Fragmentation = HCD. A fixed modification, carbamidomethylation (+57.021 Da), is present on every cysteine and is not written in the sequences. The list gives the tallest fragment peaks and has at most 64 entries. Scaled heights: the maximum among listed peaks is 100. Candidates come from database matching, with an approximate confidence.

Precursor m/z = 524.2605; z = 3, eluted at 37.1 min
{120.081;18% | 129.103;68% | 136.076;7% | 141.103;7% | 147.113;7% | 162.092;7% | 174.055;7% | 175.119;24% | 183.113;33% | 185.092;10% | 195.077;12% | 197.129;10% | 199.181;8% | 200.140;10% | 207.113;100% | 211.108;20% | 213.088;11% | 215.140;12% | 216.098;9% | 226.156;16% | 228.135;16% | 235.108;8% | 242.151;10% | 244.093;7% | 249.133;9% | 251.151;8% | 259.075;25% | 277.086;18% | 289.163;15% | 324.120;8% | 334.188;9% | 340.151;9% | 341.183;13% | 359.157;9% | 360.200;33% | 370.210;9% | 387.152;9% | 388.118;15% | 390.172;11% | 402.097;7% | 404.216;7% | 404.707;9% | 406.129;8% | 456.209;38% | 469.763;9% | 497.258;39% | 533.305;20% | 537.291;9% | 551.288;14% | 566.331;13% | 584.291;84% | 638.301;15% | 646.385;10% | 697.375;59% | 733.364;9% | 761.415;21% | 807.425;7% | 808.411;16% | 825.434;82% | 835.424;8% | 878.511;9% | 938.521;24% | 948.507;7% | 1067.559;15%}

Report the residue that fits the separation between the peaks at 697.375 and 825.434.
A difference of 128.059 is observed; it matches glutamine (Q), residue mass 128.059.

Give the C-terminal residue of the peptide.
Arginine (R).

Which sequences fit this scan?
LNEM[+15.9949]EIQLSHANR [confident]

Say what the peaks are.
y5 = 584.291, y7 = 825.434, y6 = 697.375, y4 = 497.258, y3 = 360.200, internal EM[+15.9949]-H2O = 259.075, y8 = 938.521, y1 = 175.119, b2-NH3 = 211.108, internal EM[+15.9949] = 277.086, b2 = 228.135, y7-NH3 = 808.411, internal EM[+15.9949]E-H2O = 388.118, y2 = 289.163, y9 = 1067.559, internal M[+15.9949]EI = 390.172, internal IQ = 242.151, a2 = 200.140, internal NE-CO = 216.098, b3-NH3 = 340.151, y4^2 = 249.133, y7-NH3^2 = 404.707, y8^2 = 469.763, internal EM[+15.9949]E = 406.129, y7-H2O = 807.425, internal NE = 244.093, y7-H2O^2 = 404.216

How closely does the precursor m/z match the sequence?
Calculated m/z: 524.2596; error: +1.7 ppm.

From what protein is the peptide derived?
Myosin-6 (MYH6, P13533), residues 1624 to 1636 (other genes whose proteins hold it: 1).

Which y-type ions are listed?
y1, y2, y3, y4, y5, y6, y7, y8 and y9.